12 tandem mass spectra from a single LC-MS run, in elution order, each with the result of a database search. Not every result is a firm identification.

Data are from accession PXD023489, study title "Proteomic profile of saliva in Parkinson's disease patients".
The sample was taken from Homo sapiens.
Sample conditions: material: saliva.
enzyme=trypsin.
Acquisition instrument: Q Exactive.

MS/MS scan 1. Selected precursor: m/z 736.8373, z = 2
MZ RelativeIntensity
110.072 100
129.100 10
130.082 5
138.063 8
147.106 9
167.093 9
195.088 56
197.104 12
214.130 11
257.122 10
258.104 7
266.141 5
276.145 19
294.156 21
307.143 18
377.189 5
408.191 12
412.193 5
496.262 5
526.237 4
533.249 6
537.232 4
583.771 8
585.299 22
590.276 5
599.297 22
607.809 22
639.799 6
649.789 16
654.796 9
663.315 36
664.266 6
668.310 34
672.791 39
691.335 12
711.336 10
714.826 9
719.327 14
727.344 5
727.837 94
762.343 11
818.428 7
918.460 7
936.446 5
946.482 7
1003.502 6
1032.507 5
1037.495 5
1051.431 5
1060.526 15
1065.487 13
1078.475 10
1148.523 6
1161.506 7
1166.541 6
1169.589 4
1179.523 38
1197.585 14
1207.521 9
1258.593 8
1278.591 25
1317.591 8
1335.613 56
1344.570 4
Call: HGVTC[Carbamidomethyl]RPQETC[Carbamidomethyl]K
Chance of being right: 0.99
Stretches of unproven order: C5-R6, P7-Q8, C11-K12
Peak identities: 307.143 -> y2 | 408.191 -> y3 | 537.232 -> y4 | 762.343 -> y6 | 1078.475 -> y8 | 1179.523 -> y9 | 1278.591 -> y10 | 639.799 -> y10^2 | 1335.613 -> y11 | 668.310 -> y11^2 | 195.088 -> b2 | 294.156 -> b3 | 711.336 -> b6 | 936.446 -> b8 | 1065.487 -> b9 | 533.249 -> b9^2 | 1166.541 -> b10 | 583.771 -> b10^2 | 1161.506 -> y9-H2O | 276.145 -> b3-H2O | 377.189 -> b4-H2O | 1148.523 -> b10-H2O | 167.093 -> a2 | 1037.495 -> a9 | 727.837 -> parent-H2O^2 | 110.072 -> immonium H

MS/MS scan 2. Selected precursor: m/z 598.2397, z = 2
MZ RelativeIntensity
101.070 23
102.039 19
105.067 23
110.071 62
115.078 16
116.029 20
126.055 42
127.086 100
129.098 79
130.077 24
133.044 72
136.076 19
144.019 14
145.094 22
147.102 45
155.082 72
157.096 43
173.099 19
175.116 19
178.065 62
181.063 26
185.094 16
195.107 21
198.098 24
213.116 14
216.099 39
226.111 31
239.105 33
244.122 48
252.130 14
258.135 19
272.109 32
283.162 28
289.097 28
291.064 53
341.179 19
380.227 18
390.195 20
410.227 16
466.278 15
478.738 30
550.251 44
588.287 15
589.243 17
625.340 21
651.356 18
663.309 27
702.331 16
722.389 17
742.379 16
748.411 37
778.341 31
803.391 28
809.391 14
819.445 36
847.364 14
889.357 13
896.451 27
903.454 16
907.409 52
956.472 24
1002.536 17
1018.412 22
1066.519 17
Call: C[Carbamidomethyl]QEDLC[Carbamidomethyl]NEK
Chance of being right: 0.55
Peak identities: 390.195 -> y3 | 663.309 -> y5 | 778.341 -> y6 | 289.097 -> b2 | 889.357 -> y7-H2O | 1018.412 -> y8-NH3 | 133.044 -> a1 | 589.243 -> parent-H2O^2 | 101.070 -> immonium Q

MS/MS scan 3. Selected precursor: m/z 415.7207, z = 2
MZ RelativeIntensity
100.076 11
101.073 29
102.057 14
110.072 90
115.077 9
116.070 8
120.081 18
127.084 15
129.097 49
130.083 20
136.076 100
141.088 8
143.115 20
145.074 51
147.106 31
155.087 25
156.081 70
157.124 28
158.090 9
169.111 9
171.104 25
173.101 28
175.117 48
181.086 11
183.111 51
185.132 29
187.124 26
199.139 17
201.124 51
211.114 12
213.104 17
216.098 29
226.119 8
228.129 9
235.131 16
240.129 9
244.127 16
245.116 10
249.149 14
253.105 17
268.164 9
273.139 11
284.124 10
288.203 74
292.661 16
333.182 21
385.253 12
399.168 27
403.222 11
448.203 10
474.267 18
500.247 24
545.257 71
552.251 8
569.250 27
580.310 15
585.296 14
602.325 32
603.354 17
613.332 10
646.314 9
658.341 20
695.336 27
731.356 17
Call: IDPATSAR
Chance of being right: 0.45
Peak identities: 175.117 -> y1 | 333.182 -> y3 | 602.325 -> y6 | 585.296 -> b6 | 158.090 -> y1-NH3 | 292.661 -> y6-H2O^2 | 201.124 -> a2

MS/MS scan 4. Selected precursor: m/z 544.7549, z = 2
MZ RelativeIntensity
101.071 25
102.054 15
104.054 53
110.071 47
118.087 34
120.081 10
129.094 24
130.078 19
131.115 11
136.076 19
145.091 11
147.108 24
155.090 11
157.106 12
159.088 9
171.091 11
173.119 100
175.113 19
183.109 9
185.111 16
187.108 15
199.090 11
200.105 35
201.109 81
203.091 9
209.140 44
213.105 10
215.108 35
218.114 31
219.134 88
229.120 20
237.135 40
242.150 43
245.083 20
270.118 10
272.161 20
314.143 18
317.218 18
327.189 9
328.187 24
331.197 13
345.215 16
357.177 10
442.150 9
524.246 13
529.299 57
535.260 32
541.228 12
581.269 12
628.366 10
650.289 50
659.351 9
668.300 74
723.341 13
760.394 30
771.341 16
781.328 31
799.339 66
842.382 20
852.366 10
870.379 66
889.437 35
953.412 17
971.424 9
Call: HVGTEGSMATV
Chance of being right: 0.99
Stretches of unproven order: H1-V2, G3-E5
Peak identities: 118.087 -> y1 | 219.134 -> y2 | 237.135 -> b2 | 524.246 -> b5 | 581.269 -> b6 | 668.300 -> b7 | 799.339 -> b8 | 870.379 -> b9 | 971.424 -> b10 | 272.161 -> y3-H2O | 650.289 -> b7-H2O | 781.328 -> b8-H2O | 953.412 -> b10-H2O | 209.140 -> a2 | 771.341 -> a8 | 842.382 -> a9 | 102.054 -> immonium E | 104.054 -> immonium M | 110.071 -> immonium H

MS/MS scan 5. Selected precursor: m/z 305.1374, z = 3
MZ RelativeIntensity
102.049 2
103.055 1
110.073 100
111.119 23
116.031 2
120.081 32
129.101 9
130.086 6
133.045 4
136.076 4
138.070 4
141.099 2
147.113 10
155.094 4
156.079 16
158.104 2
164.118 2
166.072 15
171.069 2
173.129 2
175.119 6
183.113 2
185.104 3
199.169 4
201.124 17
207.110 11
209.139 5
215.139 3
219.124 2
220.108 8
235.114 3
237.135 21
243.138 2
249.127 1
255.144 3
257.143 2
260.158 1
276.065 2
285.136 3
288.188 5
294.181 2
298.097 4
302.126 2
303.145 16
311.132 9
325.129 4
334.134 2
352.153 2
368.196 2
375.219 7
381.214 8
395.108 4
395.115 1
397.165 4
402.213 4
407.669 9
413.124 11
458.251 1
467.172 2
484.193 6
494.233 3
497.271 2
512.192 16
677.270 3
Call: VHC[Carbamidomethyl]DVHF
Chance of being right: 0.95
Stretches of unproven order: H6-F7
Peak identities: 303.145 -> y2 | 402.213 -> y3 | 677.270 -> y5 | 407.669 -> y6^2 | 237.135 -> b2 | 397.165 -> b3 | 512.192 -> b4 | 285.136 -> y2-H2O | 219.124 -> b2-H2O | 209.139 -> a2 | 484.193 -> a4 | 276.065 -> int(C[Carbamidomethyl]D) | 298.097 -> int(HC[Carbamidomethyl]) | 413.124 -> int(HC[Carbamidomethyl]D) | 110.073 -> immonium H | 120.081 -> immonium F

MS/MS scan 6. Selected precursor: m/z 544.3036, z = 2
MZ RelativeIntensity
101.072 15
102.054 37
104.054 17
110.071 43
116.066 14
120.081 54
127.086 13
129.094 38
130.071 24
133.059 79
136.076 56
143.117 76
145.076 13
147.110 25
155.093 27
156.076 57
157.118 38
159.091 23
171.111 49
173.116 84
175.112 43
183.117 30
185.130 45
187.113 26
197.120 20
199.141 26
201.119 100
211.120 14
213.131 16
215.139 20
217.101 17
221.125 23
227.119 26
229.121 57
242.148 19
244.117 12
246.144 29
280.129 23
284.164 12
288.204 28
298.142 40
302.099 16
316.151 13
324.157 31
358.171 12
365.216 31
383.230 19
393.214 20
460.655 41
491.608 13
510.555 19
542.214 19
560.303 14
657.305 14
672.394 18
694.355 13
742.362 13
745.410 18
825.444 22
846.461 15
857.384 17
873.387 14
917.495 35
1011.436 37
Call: AVATGDALLEK
Chance of being right: 0.50
Peak identities: 147.110 -> y1 | 745.410 -> y7 | 846.461 -> y8 | 917.495 -> y9 | 171.111 -> b2 | 242.148 -> b3 | 143.117 -> a2 | 102.054 -> immonium E

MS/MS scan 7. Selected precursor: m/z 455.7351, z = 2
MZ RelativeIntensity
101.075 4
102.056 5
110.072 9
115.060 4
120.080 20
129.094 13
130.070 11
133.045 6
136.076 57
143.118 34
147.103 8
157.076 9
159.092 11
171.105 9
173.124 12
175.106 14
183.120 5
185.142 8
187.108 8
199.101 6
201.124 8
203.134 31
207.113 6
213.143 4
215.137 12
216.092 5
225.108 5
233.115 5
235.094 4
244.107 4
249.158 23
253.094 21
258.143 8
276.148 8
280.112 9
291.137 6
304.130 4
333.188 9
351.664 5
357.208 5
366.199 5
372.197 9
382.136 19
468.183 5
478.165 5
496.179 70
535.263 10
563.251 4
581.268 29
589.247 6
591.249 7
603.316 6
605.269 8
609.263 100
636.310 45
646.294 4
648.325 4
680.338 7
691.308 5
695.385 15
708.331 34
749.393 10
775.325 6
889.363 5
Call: DHENIVIA
Chance of being right: 0.95
Stretches of unproven order: D1-H2, I7-A8
Peak identities: 253.094 -> b2 | 382.136 -> b3 | 496.179 -> b4 | 609.263 -> b5 | 708.331 -> b6 | 478.165 -> b4-H2O | 591.249 -> b5-H2O | 691.308 -> b6-NH3 | 468.183 -> a4 | 581.268 -> a5 | 680.338 -> a6 | 102.056 -> immonium E | 110.072 -> immonium H

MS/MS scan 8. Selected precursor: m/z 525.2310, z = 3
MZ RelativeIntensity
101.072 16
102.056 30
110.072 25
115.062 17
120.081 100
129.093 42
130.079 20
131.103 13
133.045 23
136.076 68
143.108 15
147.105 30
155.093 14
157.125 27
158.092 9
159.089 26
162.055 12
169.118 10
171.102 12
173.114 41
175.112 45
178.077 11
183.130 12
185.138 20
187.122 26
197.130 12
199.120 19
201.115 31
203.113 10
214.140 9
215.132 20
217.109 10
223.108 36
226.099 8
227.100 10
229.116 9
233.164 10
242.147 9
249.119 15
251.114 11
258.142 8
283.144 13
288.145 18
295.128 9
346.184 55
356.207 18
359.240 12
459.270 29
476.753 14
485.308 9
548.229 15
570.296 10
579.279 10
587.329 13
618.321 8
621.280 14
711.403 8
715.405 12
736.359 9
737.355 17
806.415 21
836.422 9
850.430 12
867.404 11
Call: SYGGGFGGGSC[Carbamidomethyl]QLGGGR
Chance of being right: 0.60
Peak identities: 346.184 -> y4 | 459.270 -> y5 | 587.329 -> y6 | 158.092 -> y1-NH3 | 570.296 -> y6-NH3 | 223.108 -> a2 | 101.072 -> immonium Q | 120.081 -> immonium F | 136.076 -> immonium Y

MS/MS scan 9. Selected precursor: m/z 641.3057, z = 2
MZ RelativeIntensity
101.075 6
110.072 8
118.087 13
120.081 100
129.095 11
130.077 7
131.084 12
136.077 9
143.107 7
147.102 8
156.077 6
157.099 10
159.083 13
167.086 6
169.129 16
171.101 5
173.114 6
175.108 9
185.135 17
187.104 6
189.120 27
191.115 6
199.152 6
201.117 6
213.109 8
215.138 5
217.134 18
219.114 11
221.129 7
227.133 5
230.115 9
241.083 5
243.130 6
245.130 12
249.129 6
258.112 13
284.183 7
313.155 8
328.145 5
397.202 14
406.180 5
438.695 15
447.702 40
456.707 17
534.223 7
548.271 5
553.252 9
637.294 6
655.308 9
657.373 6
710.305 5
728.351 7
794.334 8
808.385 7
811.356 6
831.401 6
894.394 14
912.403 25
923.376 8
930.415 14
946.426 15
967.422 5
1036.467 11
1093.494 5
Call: QEPSQGTTTYAV
Chance of being right: 0.45
Peak identities: 118.087 -> y1 | 189.120 -> y2 | 258.112 -> b2 | 930.415 -> b9 | 1093.494 -> b10 | 241.083 -> b2-NH3 | 710.305 -> b7-H2O | 811.356 -> b8-H2O | 912.403 -> b9-H2O | 230.115 -> a2 | 136.077 -> immonium Y

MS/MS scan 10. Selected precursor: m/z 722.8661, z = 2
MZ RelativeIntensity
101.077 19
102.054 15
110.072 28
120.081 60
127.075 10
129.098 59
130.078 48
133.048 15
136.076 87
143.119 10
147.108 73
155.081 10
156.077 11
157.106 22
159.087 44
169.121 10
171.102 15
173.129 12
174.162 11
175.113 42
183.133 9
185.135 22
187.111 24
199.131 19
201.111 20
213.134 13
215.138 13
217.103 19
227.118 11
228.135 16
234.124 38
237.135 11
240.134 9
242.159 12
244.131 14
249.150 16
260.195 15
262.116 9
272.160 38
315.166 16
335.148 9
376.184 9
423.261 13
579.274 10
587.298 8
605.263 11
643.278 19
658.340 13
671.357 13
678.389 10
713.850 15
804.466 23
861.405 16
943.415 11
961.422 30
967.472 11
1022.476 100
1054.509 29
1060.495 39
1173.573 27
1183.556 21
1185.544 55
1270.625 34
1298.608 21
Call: TGLLVEQSGDYIK, carrying a sodium ion in place of a proton (+21.982 Da) at an undetermined site
Chance of being right: 0.90
Peak identities: 260.195 -> y2 | 423.261 -> y3 | 961.422 -> y8 | 1060.495 -> y9 | 1173.573 -> y10 | 587.298 -> y10^2 | 272.160 -> b3 | 1022.476 -> b10 | 1185.544 -> b11 | 1298.608 -> b12 | 943.415 -> y8-H2O | 1270.625 -> a12 | 713.850 -> parent-H2O^2 | 102.054 -> immonium E | 136.076 -> immonium Y

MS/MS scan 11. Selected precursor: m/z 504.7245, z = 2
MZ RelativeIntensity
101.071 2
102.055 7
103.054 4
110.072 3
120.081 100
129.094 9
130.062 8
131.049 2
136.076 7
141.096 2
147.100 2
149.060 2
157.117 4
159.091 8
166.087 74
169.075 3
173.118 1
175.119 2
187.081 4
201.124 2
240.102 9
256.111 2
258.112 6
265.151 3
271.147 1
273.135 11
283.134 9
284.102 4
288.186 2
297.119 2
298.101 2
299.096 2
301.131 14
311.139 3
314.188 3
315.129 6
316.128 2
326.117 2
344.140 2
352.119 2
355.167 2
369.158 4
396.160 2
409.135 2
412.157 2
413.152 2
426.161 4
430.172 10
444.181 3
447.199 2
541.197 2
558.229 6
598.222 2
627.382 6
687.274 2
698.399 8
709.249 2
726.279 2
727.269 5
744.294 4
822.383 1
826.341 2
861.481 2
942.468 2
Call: NWEQEGVF
Chance of being right: 0.99
Stretches of unproven order: N1-W2
Peak identities: 166.087 -> y1 | 265.151 -> y2 | 301.131 -> b2 | 430.172 -> b3 | 558.229 -> b4 | 687.274 -> b5 | 744.294 -> b6 | 284.102 -> b2-NH3 | 412.157 -> b3-H2O | 726.279 -> b6-H2O | 727.269 -> b6-NH3 | 826.341 -> b7-NH3 | 273.135 -> a2 | 297.119 -> int(QEG-H2O) | 315.129 -> int(QEG) | 316.128 -> int(WE) | 101.071 -> immonium Q | 102.055 -> immonium E | 120.081 -> immonium F | 159.091 -> immonium W

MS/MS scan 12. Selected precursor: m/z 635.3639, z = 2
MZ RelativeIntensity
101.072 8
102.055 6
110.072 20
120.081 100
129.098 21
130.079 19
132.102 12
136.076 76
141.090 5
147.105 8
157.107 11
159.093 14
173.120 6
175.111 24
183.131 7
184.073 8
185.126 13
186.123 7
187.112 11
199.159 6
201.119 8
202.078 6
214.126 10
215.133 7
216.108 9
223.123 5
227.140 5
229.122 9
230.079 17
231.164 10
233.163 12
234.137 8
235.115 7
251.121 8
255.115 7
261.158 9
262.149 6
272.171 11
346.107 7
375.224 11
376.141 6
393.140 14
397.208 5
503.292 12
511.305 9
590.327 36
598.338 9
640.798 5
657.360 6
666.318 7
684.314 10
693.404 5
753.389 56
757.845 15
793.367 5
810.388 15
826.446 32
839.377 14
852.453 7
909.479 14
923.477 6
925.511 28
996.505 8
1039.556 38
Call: IFIHSLDVNVI
Chance of being right: 0.99
Stretches of unproven order: I1-F2, I3-H4, L6-D7
Peak identities: 132.102 -> y1 | 261.158 -> b2 | 511.305 -> b4 | 598.338 -> b5 | 826.446 -> b7 | 925.511 -> b8 | 1039.556 -> b9 | 693.404 -> b6-H2O | 233.163 -> a2 | 110.072 -> immonium H | 120.081 -> immonium F